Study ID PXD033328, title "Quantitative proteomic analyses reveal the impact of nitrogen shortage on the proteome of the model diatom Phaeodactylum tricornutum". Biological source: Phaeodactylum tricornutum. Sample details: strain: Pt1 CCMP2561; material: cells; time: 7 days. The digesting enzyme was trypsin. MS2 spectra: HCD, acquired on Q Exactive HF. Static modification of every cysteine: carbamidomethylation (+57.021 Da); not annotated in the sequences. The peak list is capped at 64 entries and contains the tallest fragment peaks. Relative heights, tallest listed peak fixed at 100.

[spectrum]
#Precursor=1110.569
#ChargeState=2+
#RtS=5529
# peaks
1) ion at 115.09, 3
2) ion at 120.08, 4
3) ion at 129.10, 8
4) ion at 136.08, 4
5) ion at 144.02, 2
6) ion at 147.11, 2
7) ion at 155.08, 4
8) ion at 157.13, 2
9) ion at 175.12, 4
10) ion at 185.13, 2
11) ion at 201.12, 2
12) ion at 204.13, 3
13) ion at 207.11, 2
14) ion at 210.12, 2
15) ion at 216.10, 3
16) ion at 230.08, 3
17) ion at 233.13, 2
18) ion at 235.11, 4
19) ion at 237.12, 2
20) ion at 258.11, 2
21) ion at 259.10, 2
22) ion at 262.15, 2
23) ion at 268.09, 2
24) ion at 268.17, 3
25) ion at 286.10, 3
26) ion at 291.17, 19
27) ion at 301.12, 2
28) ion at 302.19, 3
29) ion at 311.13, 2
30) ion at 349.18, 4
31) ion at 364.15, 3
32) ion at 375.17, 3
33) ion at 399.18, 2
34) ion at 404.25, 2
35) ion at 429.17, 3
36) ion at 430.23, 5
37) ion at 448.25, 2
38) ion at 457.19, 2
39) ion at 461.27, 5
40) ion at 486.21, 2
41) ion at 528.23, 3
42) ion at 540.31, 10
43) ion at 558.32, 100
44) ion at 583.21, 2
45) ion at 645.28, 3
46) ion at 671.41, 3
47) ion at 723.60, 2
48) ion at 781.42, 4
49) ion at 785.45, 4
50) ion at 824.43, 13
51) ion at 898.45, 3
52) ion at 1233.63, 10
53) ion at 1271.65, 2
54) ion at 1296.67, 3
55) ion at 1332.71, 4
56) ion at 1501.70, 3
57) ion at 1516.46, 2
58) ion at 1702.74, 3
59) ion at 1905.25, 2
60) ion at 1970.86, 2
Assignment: IASNGPYNAVGDLYNIPGLSGK
Confidence in the match: 99%
Mods: none; Formula: C99H154N26O32; Theoretical neutral mass: 2219.1222 Da; Matched intensity: 58%; Bond coverage: 10 of 21; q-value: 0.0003; Measured neutral mass: 2219.123 Da; Residues the ladder does not order: I1-A2, S3-A9, V10-Y14
Fragment ions:
| m/z | ion |
|---|---|
| 558.32 | y6 |
| 291.17 | y3 |
| 540.31 | y6-H2O |
| 129.10 | y1-H2O |
| 461.27 | y5 |
| 136.08 | Imm-Y |
| 785.45 | y8 |
| 155.08 | internal-GP |
| 1332.71 | y13 |
| 204.13 | y2 |
| 671.41 | y7 |
| 268.17 | internal-IPG |
| 375.17 | internal-PYN |
| 404.25 | y4 |
| 185.13 | b2 |
| 157.13 | a2 |
| 201.12 | internal-LS |
| 147.11 | y1 |
| 259.10 | internal-SNG |